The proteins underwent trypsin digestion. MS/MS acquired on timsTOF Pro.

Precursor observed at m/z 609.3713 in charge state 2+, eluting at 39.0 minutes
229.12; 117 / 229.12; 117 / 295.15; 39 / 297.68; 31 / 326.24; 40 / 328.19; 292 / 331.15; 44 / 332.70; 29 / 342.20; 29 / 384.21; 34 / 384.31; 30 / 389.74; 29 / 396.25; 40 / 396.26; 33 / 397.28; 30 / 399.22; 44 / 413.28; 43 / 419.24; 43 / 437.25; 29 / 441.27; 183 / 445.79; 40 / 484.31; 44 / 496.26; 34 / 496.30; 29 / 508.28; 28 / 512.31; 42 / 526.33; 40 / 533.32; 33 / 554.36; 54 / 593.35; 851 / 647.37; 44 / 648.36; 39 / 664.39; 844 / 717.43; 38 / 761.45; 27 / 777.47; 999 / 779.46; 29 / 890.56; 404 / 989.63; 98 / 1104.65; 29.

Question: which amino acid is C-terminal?
Arginine, written R.

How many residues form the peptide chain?
Residues: 11.

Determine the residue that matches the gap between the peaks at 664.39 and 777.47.
gap=113.08; residue=leucine or isoleucine (L/I); residue mass=113.08

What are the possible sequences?
1. IDVLLAPLAHR	0.99

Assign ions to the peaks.
229.12 b2+, 295.15 y2-NH3+, 326.24 internal VLL, 328.19 b3+, 332.70 y6++, 397.28 internal VLLA, 419.24 internal PLAH, 441.27 b4+, 445.79 y8++, 496.30 y4+, 554.36 b5+, 593.35 y5+, 647.37 y6-NH3+, 664.39 y6+, 777.47 y7+, 890.56 y8+, 989.63 y9+, 1104.65 y10+

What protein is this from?
Porphobilinogen deaminase (hemC, Q57B08), residues 219 to 229.

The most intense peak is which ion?
Assignment for m/z 777.47: y7+, i.e. the last 7 residues (LAPLAHR), charge 1+.